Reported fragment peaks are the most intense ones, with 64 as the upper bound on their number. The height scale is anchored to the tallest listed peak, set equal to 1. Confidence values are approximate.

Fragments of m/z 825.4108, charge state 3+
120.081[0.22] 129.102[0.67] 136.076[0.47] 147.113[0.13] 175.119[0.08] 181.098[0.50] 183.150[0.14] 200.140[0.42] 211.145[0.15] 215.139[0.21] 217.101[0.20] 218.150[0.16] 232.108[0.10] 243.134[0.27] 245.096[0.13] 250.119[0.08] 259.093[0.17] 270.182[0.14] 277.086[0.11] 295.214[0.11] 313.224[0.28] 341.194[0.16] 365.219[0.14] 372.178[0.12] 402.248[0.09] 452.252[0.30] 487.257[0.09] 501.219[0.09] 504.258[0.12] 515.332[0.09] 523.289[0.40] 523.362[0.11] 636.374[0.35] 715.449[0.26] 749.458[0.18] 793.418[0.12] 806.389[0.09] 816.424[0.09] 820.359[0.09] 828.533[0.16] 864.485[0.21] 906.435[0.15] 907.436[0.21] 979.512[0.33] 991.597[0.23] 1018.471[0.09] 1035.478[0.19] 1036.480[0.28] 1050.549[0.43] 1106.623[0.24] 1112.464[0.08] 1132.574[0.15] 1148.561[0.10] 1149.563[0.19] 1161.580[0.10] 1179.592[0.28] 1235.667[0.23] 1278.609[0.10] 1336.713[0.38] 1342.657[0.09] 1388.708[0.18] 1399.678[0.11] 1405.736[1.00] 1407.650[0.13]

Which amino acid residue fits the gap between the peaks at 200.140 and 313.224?
It works out to 113.084, which fits leucine or isoleucine (L/I) (residue mass 113.084).

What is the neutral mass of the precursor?
Taking the proton mass 1.00728 off the m/z and then multiplying by 3 gives 2473.211 Da.

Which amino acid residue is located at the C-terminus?
K, that is, lysine.

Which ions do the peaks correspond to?
147.113  y1 +K
218.150  y2 +A
365.219  y3 +F
452.252  y4 +S
523.289  y5 +A
636.374  y6 +L
749.458  y7 +L
864.485  y8 +D
979.512  y9 +D
1050.549  y10 +A
1179.592  y11 +E
1342.657  y12 +Y
1399.678  y13 +G
200.140  b2 +AK
313.224  b3 +I
523.362  b5 +PI
1132.574  b10
129.102  y1-H2O
1161.580  y11-H2O
295.214  b3-H2O
1278.609  b11-NH3
1407.650  b12-NH3
487.257  internal-PIFE
120.081  immonium F
136.076  immonium Y

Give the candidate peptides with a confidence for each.
AKIPIFEM(ox)EGYEADDLLASFAK
P(correct): 0.99
Also possible: none

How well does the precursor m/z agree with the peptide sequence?
Since the calculated m/z is 825.4102, the error works out to +0.8 ppm.

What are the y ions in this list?
y1, y2, y3, y4, y5, y6, y7, y8, y9, y10, y11, y12 and y13.

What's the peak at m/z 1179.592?
The peak at m/z 1179.592 belongs to y11, i.e. the last 11 residues (EADDLLASFAK), charge 1+.

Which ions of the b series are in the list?
b2, b3, b5 and b10.